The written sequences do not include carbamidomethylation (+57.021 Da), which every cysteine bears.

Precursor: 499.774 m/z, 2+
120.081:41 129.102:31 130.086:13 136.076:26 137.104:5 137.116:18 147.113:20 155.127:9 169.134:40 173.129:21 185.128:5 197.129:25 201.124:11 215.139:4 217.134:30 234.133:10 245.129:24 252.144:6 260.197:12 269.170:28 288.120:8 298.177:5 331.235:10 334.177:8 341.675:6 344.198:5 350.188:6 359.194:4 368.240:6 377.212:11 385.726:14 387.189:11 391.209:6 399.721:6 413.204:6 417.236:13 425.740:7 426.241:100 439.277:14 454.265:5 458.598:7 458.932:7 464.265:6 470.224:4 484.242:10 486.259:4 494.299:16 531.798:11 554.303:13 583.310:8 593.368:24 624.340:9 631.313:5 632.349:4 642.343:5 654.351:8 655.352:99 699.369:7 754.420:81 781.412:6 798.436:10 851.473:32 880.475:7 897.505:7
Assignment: FPVTDAVNK(+8.01) (prob. 0.99)
Molecular formula: C39[13C]6H71N9[15N]2O14; Calculated mass: 997.5324 Da; Share of listed intensity explained: 66%; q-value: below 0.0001; Protein match: Plectin (PLEC, Q15149); Location: 4467-4475; Species: Homo sapiens; Precursor neutral mass: 997.533 Da
Peaks accounted for: y1 (155.13) | y2 (269.17) | y3 (368.24) | y4 (439.28) | y5 (554.30) | y6 (655.35) | y7 (754.42) | y8 (851.47) | y8++ (426.24) | b2 (245.13) | b3 (344.20) | b6 (631.31) | y1-H2O (137.12) | y2-NH3 (252.14) | y8-H2O++ (417.24) | a2 (217.13) | int PV-CO (169.13) | int VT-CO (173.13) | int PV (197.13) | int VT (201.12) | int TDA (288.12) | int PVT (298.18) | int VTDA (387.19) | int PVTD (413.20) | int PVTDA (484.24) | int PVTDAV (583.31) | imm. F (120.08)

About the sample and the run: Sample from Homo sapiens. Experimental condition: strain: PC-3; material: cells; extract: streptavidin pull-down of APEX-biotinylated proteins; silac mix: light empty-vector APEX control and heavy APEX-G3BP1. Digested with trypsin. Spectra were recorded on Orbitrap Fusion Lumos using HCD fragmentation.